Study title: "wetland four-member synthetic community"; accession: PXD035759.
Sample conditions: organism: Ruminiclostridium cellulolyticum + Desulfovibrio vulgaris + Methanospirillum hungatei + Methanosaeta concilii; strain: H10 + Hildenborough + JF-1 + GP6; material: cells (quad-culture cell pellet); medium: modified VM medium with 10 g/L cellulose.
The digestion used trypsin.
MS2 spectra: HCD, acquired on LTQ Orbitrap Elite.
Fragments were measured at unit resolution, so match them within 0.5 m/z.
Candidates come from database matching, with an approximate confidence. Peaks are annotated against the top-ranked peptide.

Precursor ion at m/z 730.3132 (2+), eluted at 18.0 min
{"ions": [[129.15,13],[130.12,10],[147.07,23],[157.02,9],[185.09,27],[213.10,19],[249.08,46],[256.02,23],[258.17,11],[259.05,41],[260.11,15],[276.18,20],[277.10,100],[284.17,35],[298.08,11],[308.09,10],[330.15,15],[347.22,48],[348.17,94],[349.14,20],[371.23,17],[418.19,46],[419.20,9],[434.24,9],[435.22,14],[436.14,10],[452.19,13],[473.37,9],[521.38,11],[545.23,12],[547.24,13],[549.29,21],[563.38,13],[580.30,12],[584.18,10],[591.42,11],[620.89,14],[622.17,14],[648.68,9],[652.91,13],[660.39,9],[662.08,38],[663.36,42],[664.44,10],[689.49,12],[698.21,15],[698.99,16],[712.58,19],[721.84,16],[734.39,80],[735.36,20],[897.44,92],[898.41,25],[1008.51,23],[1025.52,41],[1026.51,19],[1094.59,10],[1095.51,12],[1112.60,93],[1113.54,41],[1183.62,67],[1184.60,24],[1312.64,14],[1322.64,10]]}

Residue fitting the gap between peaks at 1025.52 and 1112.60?
Peak-to-peak difference 87.08; matches serine (S), residue mass 87.03.

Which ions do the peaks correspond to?
y1 +K = 147.07 | y2 +E = 276.18 | y3 +A = 347.22 | y4 +A = 418.19 | y5 +M = 549.29 | y6 +N = 663.36 | y7 +A = 734.39 | y8 +Y = 897.44 | y9 +Q = 1025.52 | y10 +S = 1112.60 | y11 +A = 1183.62 | y12 +E = 1312.64 | b2 +M(+15.99)E = 277.10 | b3 +A = 348.17 | b4 +S = 435.22 | b5 +Q = 563.38 | y1-18 = 129.15 | y2-18 = 258.17 | y9-17 = 1008.51 | b2-18 = 259.05 | b5-18 = 545.23 | a2 = 249.08 | b3-18 or y3-17 = 330.15 | b10-18 or y10-17 = 1095.51 | y4+i = 419.20 | y6+i = 664.44 | y7+i = 735.36 | y8+i = 898.41 | y9+i = 1026.51

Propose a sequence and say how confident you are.
M(+15.99)EASQYANMAAEK, 99%

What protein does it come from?
ABC transporter related (Ccel_1177, B8I034, Ruminiclostridium cellulolyticum), residues 117 to 129.

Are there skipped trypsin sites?
No site was missed.

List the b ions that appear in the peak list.
b2, b3, b4 and b5.

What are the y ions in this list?
y1, y2, y3, y4, y5, y6, y7, y8, y9, y10, y11 and y12.